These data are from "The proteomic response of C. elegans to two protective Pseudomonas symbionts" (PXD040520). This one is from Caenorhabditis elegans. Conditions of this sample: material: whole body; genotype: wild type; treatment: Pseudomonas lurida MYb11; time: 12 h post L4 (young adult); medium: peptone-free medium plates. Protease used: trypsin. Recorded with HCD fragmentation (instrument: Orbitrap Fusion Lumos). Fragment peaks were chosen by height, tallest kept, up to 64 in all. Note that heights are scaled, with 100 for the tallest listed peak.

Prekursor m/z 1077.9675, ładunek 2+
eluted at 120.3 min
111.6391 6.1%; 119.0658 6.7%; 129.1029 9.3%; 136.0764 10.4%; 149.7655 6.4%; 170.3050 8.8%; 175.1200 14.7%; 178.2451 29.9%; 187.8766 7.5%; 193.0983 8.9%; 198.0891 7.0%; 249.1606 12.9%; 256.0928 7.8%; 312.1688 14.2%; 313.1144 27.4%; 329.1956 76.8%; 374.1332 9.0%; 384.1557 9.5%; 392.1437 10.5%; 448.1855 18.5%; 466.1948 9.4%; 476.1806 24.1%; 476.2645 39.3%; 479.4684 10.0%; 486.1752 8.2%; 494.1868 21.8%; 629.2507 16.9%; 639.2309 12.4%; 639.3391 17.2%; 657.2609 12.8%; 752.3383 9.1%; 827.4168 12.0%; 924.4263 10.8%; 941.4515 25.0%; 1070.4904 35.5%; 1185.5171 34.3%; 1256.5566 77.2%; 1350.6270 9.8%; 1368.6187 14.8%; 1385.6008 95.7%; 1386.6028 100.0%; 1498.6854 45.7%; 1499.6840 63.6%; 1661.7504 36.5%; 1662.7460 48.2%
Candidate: DGTGYYIEADENSTYFPGR
Confidence: very strong
Precursor mass error: +1.2 ppm
Backbone bonds with an ion: 11 of 18
Precursor neutral mass: 2153.920 Da
Stretches of unproven order: D1-Y5, S13-Y15, P17-G18
Peak identities: [(175.1200, "y1"), (329.1956, "y3"), (476.2645, "y4"), (827.4168, "y7"), (941.4515, "y8"), (1070.4904, "y9"), (1185.5171, "y10"), (1256.5566, "y11"), (1385.6008, "y12"), (1498.6854, "y13"), (1661.7504, "y14"), (494.1868, "b5"), (657.2609, "b6"), (312.1688, "y3-NH3"), (924.4263, "y8-NH3"), (256.0928, "b3-H2O"), (313.1144, "b4-H2O"), (476.1806, "b5-H2O"), (752.3383, "b7-H2O"), (466.1948, "a5"), (384.1557, "int GYY"), (136.0764, "Y immonium"), (1386.6028, "y12 isotope"), (1499.6840, "y13 isotope"), (1662.7460, "y14 isotope")]